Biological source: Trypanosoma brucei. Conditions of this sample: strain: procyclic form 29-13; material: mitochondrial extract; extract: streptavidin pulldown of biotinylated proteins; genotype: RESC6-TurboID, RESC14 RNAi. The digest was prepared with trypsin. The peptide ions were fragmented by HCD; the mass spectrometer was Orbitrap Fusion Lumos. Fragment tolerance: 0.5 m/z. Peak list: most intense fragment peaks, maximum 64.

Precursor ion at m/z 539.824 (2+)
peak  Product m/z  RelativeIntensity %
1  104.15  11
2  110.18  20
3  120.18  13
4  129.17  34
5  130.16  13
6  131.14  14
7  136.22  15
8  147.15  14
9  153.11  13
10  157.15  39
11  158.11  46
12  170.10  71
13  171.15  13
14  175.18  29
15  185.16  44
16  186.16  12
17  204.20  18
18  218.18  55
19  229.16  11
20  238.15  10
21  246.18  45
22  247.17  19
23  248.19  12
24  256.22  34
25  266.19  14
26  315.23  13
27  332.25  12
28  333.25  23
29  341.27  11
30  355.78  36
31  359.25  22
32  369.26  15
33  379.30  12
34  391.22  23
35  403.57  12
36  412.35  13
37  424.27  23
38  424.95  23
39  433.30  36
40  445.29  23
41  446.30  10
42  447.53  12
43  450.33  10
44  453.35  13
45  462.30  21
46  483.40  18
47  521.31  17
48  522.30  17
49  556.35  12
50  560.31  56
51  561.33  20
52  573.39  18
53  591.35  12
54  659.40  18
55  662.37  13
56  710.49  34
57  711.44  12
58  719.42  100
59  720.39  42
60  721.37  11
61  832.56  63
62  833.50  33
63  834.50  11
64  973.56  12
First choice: LAAIHQLQGK (confident)
Mods: none
Chemical formula: C48H83N15O13
Theoretical neutral mass: 1077.6295 Da
Source protein: Uncharacterized protein (Tb03.26J7.740, Q580J9)
Protein positions: 533-542
Taxon: Trypanosoma brucei
Measured neutral mass: 1077.633 Da
Peak assignments: Imm-H (110.18), y1-H2O (129.17), y1 (147.15), a2 (157.15), b2 (185.16), y2 (204.20), b3-H2O (238.15), b3 (256.22), y3-NH3 (315.23), y3 (332.25), a4 (341.27), y6^2+ (355.78), b4 (369.26), y7^2+ (412.35), y4 (445.29), y9^2+ (483.40), y5-NH3 (556.35), y5 (573.39), y6 (710.49), y6 M+1 (711.44)